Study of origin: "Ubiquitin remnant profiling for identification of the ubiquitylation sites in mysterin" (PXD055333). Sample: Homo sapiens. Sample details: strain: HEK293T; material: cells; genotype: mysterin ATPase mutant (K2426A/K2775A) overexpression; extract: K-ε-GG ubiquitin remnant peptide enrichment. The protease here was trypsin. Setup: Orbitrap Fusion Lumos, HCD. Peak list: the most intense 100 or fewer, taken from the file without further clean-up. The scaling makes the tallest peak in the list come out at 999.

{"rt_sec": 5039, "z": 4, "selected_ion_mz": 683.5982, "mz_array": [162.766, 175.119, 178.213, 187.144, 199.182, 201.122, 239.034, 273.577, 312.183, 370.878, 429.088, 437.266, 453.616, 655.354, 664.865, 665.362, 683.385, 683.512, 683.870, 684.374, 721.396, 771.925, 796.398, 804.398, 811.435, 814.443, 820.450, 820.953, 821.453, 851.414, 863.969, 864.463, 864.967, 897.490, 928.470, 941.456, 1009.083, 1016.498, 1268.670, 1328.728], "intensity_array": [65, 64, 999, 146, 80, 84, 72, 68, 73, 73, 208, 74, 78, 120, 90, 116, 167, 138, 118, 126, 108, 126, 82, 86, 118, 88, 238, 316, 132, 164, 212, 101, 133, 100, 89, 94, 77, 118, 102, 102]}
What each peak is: 175.12: y1 | 312.18: y2 | 655.35: y5 | 897.49: y6 | 1328.73: y10 | 664.87: y10^2+ | 721.40: y11^2+ | 771.93: y12^2+ | 820.45: y13^2+ | 863.97: y14^2+ | 811.44: y13-H2O^2+ | 665.36: y10^2+ iso1 | 820.95: y13^2+ iso1 | 821.45: y13^2+ iso2 | 864.46: y14^2+ iso1 | 864.97: y14^2+ iso2
Proposed peptide: FNGEDIDTISPTLGFNIK[GG]TLEHR
Confidence in the match: probable
PTMs: a diglycine remnant of ubiquitin on K18
Chemical formula: C120H187N33O40
Mass error: +0.9 ppm
Explained intensity: 39%
Backbone bonds with an ion: 9 of 22
Source protein: ADP-ribosylation factor-like protein 2 (ARL2, P36404)
Position in protein: 36-58
Observed mass: 2730.364 Da